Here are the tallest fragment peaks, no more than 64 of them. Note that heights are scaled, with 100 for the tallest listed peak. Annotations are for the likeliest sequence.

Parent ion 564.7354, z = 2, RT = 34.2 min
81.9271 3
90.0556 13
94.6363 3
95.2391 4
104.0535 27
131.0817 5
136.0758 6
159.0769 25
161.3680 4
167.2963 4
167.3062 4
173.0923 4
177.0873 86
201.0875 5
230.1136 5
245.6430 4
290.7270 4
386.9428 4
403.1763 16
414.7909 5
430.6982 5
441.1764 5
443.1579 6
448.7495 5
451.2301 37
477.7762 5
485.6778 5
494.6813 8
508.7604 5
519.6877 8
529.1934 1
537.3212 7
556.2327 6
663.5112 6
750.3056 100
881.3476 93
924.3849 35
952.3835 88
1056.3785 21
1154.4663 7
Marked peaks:
- y_1, 90.0556
- y_2, 177.0873
- b_2, 201.0875
- b_6, 750.3056
- b_7, 881.3476
- b_7 2+, 441.1764
- b_8, 952.3835
- y_2-H2O, 159.0769
- y_3-H2O, 230.1136
- a_2, 173.0923
- a_8, 924.3849
- imm(M), 104.0535
- imm(Y), 136.0758
Putative IDs:
  AERYDDMASA (99%)
Calculated mass: 1127.4553 Da; Cleavages seen: 5 of 9; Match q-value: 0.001; Taxon: Homo sapiens; Observed mass: 1127.456 Da

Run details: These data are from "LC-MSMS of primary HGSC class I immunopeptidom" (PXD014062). Species sampled: Homo sapiens. Experimental condition: material: ovarian tumor tissue; clinical group: high-grade serous ovarian carcinoma; extract: MHC class I immunoprecipitated peptides (W6/32). A protease was not used on the sample before the peptides were measured. Instrument: Q Exactive HF.